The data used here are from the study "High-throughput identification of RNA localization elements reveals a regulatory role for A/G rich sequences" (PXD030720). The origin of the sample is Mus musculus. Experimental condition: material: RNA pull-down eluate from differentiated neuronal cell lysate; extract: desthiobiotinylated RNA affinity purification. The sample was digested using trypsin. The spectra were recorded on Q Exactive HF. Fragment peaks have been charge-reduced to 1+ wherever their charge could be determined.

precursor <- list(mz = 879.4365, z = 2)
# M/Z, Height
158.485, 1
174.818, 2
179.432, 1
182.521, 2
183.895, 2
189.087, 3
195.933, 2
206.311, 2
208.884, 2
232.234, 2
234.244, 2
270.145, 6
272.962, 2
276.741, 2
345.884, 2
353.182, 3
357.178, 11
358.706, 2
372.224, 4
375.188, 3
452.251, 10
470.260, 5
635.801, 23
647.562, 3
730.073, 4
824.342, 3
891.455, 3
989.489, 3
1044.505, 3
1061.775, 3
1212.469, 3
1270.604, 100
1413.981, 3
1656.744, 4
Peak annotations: 372.224 y3; 1044.505 y9; 1270.604 y11; 635.801 y11 2+; 189.087 b2; 375.188 b4; 270.145 b3-H2O; 357.178 b4-H2O; 470.260 b5-H2O
First choice: TSVSLPESQQQNSPQK
Reliability: 90%
Matched intensity: 71%
Backbone bonds with an ion: 5 of 15
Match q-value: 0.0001
Neutral mass: 1756.858 Da
Order taken from the database: T1-S2, V3-S4, P6-E7, S8-S13, P14-K16